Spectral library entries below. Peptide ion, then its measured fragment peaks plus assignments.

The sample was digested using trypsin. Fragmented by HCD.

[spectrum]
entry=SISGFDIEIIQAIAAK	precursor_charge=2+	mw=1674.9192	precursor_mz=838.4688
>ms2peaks
[145.0604, 5] <int SG>, [147.1129, 12] <y1>, [159.0913, 4], [173.1286, 100] <a2>, [201.1232, 48] <b2>,
[218.1494, 11] <y2>, [229.1178, 5] <int DI>, [242.1502, 7] <int IQ>, [243.1341, 7] <int IE>, [263.1025, 12] <int FD>,
[264.1343, 6], [270.1450, 4] <b3-H2O>, [275.1757, 7], [288.1547, 9] <b3>, [289.1865, 33] <y3>,
[292.1281, 16] <int SGF>, [303.1699, 9], [313.1862, 10] <int IQA>, [320.1224, 9] <int GFD>, [327.1655, 13] <b4-H2O>,
[345.1790, 7] <b4>, [356.2188, 6] <int IEI>, [358.1591, 9] <int DIE>, [361.1498, 11], [389.1439, 7],
[402.2715, 14] <y4>, [407.1556, 52] <int SGFD>, [426.2711, 9] <int IIQA>, [464.2513, 7] <a5>, [471.2479, 7] <int DIEI>,
[473.3084, 23] <y5>, [474.2352, 11] <b5-H2O>, [475.2267, 6], [492.2444, 12] <b5>, [497.3100, 4],
[505.2325, 4] <int FDIE>, [520.2374, 8], [555.3148, 14], [562.2579, 4], [584.3375, 13] <y6-NH3>,
[589.2592, 9] <b6-H2O>, [601.3668, 30] <y6>, [607.2724, 5] <b6>, [631.2745, 5], [649.2819, 11],
[668.4033, 8], [702.3477, 5] <b7-H2O>, [714.4487, 36] <y7>, [739.4355, 5], [762.3650, 9],
[783.4221, 10], [827.5354, 31] <y8>, [831.3907, 5] <b8-H2O>, [956.5757, 68] <y9>, [987.5114, 6],
[1069.6589, 24] <y10>, [1074.5411, 8], [1184.6877, 35] <y11>, [1331.7607, 8] <y12>, [1332.7875, 7],
[1388.7823, 9] <y13>, [1389.7773, 10] <y13+i>, [1475.8022, 21] <y14>, [1476.8085, 21] <y14+i>
Match probability: 0.99

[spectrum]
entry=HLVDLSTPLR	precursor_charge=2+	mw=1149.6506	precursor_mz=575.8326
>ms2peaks
[147.1125, 8], [155.0810, 3], [171.1132, 4], [175.1191, 7] <y1>, [178.1340, 6],
[186.0916, 5], [204.1022, 3], [213.0871, 11], [223.1552, 39] <a2>, [231.1128, 30],
[233.1653, 5], [246.1812, 15], [249.1232, 67], [251.1260, 2], [251.1504, 46] <b2>,
[258.1449, 2], [259.1078, 11], [277.1185, 24], [286.1398, 11] <int STP>, [288.2025, 2] <y2>,
[332.2080, 12] <b3-H2O>, [342.1296, 28], [344.1973, 5], [350.2187, 5] <b3>, [357.2129, 6],
[359.1560, 2], [368.2294, 10] <y3-NH3>, [372.1930, 5], [375.2252, 8], [385.2561, 2] <y3>,
[413.2040, 7], [441.1981, 14], [457.1578, 2], [465.2465, 7] <b4>, [478.2186, 2],
[490.2528, 2], [502.1806, 2], [514.1796, 7], [566.8276, 2] <parent-H2O(2+)>, [567.3301, 2],
[569.2980, 2], [573.3362, 7] <y5>, [587.3040, 100], [613.2477, 8], [627.2681, 2],
[648.3154, 2], [652.3851, 2], [686.4195, 30] <y6>, [702.3339, 7], [717.4073, 3],
[731.4506, 2], [759.3516, 49], [760.3544, 56], [760.4807, 2], [801.4439, 20] <y7>,
[830.4430, 2], [831.4362, 2], [832.4513, 2], [838.4450, 2], [872.4364, 20],
[873.4385, 21], [900.5156, 61] <y8>, [1013.5978, 24] <y9>, [1119.1587, 2]
Match probability: 0.99